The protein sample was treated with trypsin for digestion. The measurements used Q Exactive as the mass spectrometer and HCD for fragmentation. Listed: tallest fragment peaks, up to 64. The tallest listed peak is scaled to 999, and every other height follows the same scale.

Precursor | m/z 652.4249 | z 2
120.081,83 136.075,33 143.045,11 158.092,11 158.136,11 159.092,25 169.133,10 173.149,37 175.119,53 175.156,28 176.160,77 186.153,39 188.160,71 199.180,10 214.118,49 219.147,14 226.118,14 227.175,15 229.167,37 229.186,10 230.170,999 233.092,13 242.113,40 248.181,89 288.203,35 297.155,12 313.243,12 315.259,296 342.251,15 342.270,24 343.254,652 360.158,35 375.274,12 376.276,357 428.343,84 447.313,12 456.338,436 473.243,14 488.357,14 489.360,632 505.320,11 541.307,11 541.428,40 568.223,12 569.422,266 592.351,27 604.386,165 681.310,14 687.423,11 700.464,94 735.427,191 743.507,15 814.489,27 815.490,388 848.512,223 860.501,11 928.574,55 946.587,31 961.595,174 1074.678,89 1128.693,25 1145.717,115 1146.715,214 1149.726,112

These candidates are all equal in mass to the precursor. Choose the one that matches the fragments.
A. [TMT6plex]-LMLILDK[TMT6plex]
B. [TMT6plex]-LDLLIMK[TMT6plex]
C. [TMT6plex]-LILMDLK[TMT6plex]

(C)

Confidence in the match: 99%
Marked peaks: 376.276 = y1, 489.360 = y2, 604.386 = y3, 735.427 = y4, 848.512 = y5, 961.595 = y6, 343.254 = b1, 456.338 = b2, 569.422 = b3, 700.464 = b4, 815.490 = b5, 928.574 = b6, 315.259 = a1, 428.343 = a2, 541.428 = a3, 199.180 = int. IL-28, 227.175 = int. IL, 360.158 = int. LMD, 473.243 = int. ILMD, 230.170 = whole tag